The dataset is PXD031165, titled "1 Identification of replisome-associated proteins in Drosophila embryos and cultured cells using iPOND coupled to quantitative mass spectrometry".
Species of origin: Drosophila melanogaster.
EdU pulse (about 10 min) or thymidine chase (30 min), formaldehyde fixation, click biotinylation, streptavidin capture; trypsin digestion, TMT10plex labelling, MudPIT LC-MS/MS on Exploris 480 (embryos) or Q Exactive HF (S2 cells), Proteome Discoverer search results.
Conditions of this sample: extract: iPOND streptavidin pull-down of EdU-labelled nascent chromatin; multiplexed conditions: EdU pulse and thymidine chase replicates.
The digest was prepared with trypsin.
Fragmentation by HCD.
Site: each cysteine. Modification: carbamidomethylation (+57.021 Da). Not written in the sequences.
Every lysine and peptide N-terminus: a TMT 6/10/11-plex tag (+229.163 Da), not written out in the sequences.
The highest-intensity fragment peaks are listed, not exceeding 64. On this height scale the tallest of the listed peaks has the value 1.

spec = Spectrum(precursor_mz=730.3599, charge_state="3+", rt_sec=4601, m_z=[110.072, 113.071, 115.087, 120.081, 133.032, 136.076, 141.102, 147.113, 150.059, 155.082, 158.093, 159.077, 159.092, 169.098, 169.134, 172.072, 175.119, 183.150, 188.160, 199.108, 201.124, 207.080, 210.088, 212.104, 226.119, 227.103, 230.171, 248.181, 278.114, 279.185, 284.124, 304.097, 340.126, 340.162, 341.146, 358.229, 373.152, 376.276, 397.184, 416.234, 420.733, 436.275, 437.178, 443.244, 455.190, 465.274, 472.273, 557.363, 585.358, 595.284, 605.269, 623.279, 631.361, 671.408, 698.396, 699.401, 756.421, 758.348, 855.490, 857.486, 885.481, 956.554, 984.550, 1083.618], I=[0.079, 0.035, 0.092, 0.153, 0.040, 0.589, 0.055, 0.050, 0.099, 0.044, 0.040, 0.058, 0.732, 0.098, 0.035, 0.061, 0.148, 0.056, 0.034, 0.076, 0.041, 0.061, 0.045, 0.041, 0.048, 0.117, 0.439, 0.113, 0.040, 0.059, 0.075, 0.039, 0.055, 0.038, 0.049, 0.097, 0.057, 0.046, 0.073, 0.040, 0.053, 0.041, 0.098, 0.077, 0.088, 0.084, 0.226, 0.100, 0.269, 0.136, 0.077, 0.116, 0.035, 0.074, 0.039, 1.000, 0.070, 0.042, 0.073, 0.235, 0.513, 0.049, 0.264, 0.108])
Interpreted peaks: y1 +M at 150.059 | y2 +G at 207.080 | b1 +Q at 358.229 | b2 +N at 472.273 | b3 +I at 585.358 | b4 +N at 699.401 | b5 +W at 885.481 | b6 +V at 984.550 | b7 +V at 1083.618 | y3-NH3 at 304.097 | a3 at 557.363 | a4 at 671.408 | a5 at 857.486 | a6 at 956.554 | int. PA-CO at 141.102 | int. GP at 155.082 | int. PA at 169.098 | int. NG at 172.072 | int. PE-CO at 199.108 | int. GGP at 212.104 | int. GPA at 226.119 | int. PE at 227.103 | int. YN at 278.114 | int. PEG at 284.124 | int. PEGG at 341.146 | int. PEGGGG at 455.190 | imm. Y at 136.076 | imm. W at 159.092 | intact tag at 230.171
Candidate peptides: {"QNINWVVPEGGGGPAYNGM": "99%"}
Modified residues: only the fixed ones | Matched intensity: 71% | Cleavages seen: 9 of 18 | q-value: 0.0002 | Protein match: Electron transfer flavoprotein-ubiquinone oxidoreductase (Etf-QO, Q7JWF1) | Taxon: Drosophila melanogaster | Observed mass: 2188.058 Da